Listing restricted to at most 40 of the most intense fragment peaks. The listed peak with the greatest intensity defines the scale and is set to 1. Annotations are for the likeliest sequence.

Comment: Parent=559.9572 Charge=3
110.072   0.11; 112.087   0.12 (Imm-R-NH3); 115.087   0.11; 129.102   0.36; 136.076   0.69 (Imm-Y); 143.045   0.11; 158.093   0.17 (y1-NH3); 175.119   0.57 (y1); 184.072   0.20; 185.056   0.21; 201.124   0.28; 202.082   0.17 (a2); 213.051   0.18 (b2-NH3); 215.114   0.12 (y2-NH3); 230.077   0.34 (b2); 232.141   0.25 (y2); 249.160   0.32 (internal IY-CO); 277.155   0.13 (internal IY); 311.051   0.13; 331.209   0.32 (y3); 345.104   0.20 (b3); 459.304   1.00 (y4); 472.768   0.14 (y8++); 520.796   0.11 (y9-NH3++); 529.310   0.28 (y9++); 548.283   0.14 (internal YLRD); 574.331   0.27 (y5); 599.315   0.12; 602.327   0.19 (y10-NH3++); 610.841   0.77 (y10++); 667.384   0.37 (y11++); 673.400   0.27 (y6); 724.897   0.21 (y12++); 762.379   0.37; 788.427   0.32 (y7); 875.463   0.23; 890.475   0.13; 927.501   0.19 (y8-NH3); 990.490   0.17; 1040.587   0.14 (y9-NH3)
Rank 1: NDDIYLRDVDKVGR [0.99]
Modifications: none; Molecular formula: C71H116N22O25; Matched intensity: 76%; Bonds covered: 12 of 13; Protein: Cryptocyanin (O3P69_003807, A0AAW0UFM7); Measured neutral mass: 1676.850 Da

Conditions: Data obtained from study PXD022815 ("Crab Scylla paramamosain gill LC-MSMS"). The biological material was derived from Scylla paramamosain. Digestion protease: trypsin. The spectra come from Orbitrap Fusion Lumos, and fragmentation was by HCD.